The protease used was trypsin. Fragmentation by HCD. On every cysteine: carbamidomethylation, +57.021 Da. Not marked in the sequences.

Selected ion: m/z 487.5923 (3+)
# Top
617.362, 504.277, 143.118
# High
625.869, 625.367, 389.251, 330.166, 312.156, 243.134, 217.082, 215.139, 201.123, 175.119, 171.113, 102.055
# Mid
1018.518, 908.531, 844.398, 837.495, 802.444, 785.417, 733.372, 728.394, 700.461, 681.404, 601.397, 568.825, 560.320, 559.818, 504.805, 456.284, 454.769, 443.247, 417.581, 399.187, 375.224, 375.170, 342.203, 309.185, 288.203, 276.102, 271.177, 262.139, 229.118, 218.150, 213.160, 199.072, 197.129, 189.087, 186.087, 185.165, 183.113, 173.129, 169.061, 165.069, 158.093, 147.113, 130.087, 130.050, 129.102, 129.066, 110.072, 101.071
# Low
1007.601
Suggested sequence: ISELSEGQIDTLR
Confidence in the match: almost certain
Alternatives: nothing close
Modified residues: none | Calculated mass: 1459.7518 Da | Precursor error: +2.2 ppm | Explained intensity: 40% | Bonds covered: 9 of 12 | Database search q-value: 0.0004
Annotated peaks: imm(Q) 101.071, imm(E) 102.055, y1-NH3 158.093, a2 173.129, y1 175.119, b2-H2O 183.113, b2 201.123, y2-NH3 271.177, y2 288.203, y5(2+) 309.185, b3-H2O 312.156, b3 330.166, y3 389.251, b4 443.247, y4 504.277, y5 617.362, y6-NH3 728.394, y7-NH3 785.417, y7 802.444, b8 844.398, y9 1018.518